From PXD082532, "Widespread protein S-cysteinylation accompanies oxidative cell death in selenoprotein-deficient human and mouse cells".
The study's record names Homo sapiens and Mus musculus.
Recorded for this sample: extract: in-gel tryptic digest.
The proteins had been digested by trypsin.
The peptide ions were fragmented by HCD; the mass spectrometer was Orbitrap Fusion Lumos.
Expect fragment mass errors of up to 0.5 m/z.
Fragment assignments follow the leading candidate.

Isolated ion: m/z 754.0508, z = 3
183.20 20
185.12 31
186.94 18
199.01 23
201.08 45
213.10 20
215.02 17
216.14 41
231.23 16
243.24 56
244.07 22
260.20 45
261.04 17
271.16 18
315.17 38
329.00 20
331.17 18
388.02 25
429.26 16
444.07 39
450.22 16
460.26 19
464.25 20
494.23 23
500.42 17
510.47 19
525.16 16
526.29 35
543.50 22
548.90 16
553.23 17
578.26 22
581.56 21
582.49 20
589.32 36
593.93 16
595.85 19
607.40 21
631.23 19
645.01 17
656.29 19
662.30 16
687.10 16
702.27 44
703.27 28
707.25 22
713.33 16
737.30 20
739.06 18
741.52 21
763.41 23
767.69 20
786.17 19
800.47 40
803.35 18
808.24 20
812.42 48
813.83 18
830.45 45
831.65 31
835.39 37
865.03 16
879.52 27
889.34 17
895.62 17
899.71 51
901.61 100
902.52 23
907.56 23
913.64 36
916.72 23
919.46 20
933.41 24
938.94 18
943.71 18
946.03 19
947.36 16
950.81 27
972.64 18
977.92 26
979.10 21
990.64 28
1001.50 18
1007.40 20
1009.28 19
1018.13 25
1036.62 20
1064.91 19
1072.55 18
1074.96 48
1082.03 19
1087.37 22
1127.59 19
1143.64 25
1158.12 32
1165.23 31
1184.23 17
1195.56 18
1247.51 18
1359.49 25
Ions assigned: {"y2 +LK": 260.20, "y4 +SI": 460.26, "y5 +E": 589.32, "y6 +L": 702.27, "y7 +Q": 830.45, "y8 +A": 901.61, "y10 +EL": 1143.64, "y18^2": 1009.28, "b3 +NEA": 315.17, "b4 +E": 444.07, "b6 +VI": 656.29, "b5-H2O": 525.16, "a2": 216.14, "b12 or y12": 1359.49, "y7+i": 831.65, "y8+i": 902.52}
Call: NEAEVINMSEELAQLESILK
Conf.: 99%
Competing matches: none in contention
Calculated mass: 2259.1304 Da
Cleavages seen: 11 of 19
Source protein: Protein furry homolog-like (FRYL, O94915)
Location: 2861-2880
Taxon: Homo sapiens
Measured neutral mass: 2259.131 Da